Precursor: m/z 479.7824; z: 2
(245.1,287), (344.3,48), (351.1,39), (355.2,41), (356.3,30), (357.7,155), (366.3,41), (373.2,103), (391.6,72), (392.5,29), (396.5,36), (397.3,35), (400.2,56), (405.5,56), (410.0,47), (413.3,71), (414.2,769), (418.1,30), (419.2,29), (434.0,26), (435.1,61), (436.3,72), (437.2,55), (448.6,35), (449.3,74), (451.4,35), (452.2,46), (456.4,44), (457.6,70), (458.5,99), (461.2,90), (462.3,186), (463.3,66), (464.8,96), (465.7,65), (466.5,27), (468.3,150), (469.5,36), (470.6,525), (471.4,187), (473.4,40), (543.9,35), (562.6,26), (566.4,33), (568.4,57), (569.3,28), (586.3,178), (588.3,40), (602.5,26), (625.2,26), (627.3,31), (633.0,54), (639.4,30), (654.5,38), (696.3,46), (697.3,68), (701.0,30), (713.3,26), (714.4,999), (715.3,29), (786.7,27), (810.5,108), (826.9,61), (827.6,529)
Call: (carb)-TAKELQLL (prob. 0.70); TAK(carb)ELQLL (prob. 0.20)
These differ only in where the modification sits.
Protein match: 8-amino-7-oxononanoate synthase 1 (kbl, O31777); Protein positions: 385-392; Organism: Bacillus subtilis; Observed mass: 957.550 Da
Ion assignments (best match):
y2+ 245.1
b3+ 344.3
y3-H2O+ 355.2
b6++ 357.7
y3+ 373.2
b7++ 414.2
y4-H2O+ 468.3
parent-H2O++ 470.6
b5+ 586.3
b6-H2O+ 696.3
b6-NH3+ 697.3
b6+ 714.4
b6+ iso1 715.3
b7-NH3+ 810.5
b7+ 827.6

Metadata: This one is from Bacillus subtilis subsp. subtilis str. 168. Sample details: strain: 168 trp+; material: cells; extract: Lys-C digest; method: LTQ Orbitrap Elite, CID. Which fragmentation method? CID. Fragment m/z values are accurate only to about 0.5.